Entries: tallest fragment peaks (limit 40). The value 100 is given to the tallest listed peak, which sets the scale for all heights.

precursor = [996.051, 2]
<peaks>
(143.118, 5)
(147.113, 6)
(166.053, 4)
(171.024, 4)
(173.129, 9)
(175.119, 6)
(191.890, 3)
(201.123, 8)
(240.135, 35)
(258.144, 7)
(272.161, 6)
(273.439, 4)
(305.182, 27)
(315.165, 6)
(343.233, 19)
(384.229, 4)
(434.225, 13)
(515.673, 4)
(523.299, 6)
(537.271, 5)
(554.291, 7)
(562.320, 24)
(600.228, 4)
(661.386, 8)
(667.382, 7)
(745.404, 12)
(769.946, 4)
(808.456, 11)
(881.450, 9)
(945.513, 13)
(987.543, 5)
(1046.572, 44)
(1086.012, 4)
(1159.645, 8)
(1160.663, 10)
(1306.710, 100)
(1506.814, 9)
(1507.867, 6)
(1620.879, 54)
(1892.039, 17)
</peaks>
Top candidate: VTGINSIFLTHFVKEGTK
Match probability: 99%
Other contenders: -
Molecular formula: C92H147N23O26; Calculated mass: 1990.0888 Da; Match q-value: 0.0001; Protein: Glutamate-1-semialdehyde 2,1-aminomutase (hemL1, A0A060HG29); Residues: 366-383; Precursor neutral mass: 1990.087 Da; Order not fixed by the main ion series: S6-I7, L9-T10, G16-T17
Identified fragments:
147.113 → y1
173.129 → a2
201.123 → b2
240.135 → b3-H2O
258.144 → b3
272.161 → internal-TGI
305.182 → y3
315.165 → internal-INS
434.225 → y4
554.291 → b6-H2O
562.320 → y5
661.386 → y6
667.382 → b7-H2O
745.404 → y13-NH3++
808.456 → y7
945.513 → y8
987.543 → p-NH3++
1046.572 → b10
1159.645 → y10
1306.710 → y11
1506.814 → y13
1620.879 → y14
1892.039 → y17

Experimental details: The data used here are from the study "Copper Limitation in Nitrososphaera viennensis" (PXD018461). Sample organism: Nitrososphaera viennensis EN76. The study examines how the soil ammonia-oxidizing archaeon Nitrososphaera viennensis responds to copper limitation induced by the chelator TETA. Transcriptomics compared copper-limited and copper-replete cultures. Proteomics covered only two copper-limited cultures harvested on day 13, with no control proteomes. Recorded for this sample: strain: EN76; material: cells; treatment: copper limitation (TETA chelator); time: 13 days; extract: TRIzol protein extract. Proteins were digested with trypsin. For these measurements the instrument was Q Exactive Plus. Peaks come from MaxQuant's processed lists, in which most multiply charged fragments are given as 1+.